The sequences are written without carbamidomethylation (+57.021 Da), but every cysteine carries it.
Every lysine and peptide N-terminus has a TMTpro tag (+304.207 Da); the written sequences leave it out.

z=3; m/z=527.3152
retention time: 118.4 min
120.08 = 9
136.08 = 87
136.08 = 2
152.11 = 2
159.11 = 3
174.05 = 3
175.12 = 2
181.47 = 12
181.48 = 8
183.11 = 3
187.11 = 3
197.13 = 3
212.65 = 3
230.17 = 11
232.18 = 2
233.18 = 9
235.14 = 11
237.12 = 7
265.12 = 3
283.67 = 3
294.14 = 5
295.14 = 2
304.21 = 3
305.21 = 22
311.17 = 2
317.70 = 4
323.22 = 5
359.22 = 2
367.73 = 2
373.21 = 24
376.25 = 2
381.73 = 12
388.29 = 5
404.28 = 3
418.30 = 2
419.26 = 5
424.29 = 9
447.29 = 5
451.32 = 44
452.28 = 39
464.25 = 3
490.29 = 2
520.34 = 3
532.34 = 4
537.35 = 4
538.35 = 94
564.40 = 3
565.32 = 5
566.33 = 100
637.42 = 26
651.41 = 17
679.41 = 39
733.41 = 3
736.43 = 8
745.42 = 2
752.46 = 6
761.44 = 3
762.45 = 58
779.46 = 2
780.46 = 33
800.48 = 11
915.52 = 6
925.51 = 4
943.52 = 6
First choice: FNLTYVSK (99%)
Mods: only the fixed ones | Calculated mass: 1578.9267 Da | Precursor mass error: -1.8 ppm
Annotation:
  451.32 y1
  538.35 y2
  637.42 y3
  800.48 y4
  452.28 b1
  566.33 b2
  679.41 b3
  780.46 b4
  943.52 b5
  520.34 y2-H2O
  762.45 b4-H2O
  925.51 b5-H2O
  424.29 a1
  651.41 a3
  752.46 a4
  915.52 a5
  159.11 VS-CO internal
  187.11 VS internal
  237.12 TY-CO internal
  265.12 TY internal
  120.08 imm(F)
  136.08 imm(Y)
  305.21 cleaved tag

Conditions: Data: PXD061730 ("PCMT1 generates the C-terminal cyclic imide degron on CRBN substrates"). Species listed for the study: Homo sapiens and Mus musculus. Sample conditions: run type: fraction series; material: hippocampus; tmt channels: wild type and Crbn knockout mice (4 each); fraction: 10. The protein sample was treated with trypsin for digestion. The fragmentation method was HCD, and the measurements were made on Orbitrap Eclipse.